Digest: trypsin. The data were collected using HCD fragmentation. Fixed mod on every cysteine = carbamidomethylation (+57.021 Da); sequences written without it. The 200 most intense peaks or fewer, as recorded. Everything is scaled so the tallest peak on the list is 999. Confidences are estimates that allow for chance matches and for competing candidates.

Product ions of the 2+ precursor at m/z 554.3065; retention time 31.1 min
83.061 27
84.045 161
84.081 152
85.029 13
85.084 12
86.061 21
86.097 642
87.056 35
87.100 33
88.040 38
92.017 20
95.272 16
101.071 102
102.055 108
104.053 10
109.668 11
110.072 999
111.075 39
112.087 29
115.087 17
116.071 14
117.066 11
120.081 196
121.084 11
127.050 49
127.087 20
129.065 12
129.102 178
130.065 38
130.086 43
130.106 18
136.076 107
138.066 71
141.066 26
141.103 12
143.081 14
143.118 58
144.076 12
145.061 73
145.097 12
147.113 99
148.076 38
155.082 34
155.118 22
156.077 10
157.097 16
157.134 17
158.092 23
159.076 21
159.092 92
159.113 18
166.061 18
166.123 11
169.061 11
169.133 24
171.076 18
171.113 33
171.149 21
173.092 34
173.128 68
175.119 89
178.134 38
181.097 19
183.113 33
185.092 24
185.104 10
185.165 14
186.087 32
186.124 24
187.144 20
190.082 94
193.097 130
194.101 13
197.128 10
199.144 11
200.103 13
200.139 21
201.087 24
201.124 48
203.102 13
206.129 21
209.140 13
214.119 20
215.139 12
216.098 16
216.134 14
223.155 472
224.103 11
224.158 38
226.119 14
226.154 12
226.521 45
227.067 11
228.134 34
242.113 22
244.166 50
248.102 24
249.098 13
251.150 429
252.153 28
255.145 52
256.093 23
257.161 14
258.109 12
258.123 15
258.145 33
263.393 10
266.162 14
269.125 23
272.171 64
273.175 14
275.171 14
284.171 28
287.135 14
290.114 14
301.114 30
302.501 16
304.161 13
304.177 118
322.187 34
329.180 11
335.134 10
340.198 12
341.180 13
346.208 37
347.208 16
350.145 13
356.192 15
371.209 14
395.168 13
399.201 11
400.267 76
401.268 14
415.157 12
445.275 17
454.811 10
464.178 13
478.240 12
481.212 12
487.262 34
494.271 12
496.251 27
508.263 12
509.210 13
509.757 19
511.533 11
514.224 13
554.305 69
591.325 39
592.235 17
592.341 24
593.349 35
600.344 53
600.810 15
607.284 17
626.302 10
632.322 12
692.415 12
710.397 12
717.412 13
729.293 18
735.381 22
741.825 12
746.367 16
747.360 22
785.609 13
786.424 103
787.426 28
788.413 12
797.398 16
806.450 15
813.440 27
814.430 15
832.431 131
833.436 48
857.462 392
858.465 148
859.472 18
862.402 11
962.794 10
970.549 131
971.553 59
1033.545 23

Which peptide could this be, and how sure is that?
HLAWINTPR
Estimated confidence: high, 99%

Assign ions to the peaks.
110.07 H immonium, 86.10 L/I immonium, 223.16 a(2), 251.15 b(2), 857.46 y(7), 858.47 y(7) M+1, 970.55 y(8), 304.18 b(3)-H2O, 786.42 y(6), 159.09 W immonium, 175.12 y(1), 554.31 p++, 272.17 y(2), 971.55 y(8) M+1, 600.34 y(5), 255.15 y(2)-NH3, 111.08 H immonium M+1, 224.16 a(2) M+1, 87.06 N immonium, 228.13 internal-IN, 487.26 y(4), 322.19 b(3), 87.10 L/I immonium M+1, 112.09 R-NH3 immonium, 252.15 b(2) M+1, 787.43 y(6) M+1, 158.09 y(1)-NH3, 200.14 internal-IN-CO, 859.47 y(7) M+2, 216.10 internal-NT, 356.19 y(3)-NH3, 258.12 internal-AW, 371.21 internal-LAW, 273.18 y(2) M+1, 508.26 b(4), 329.18 internal-INT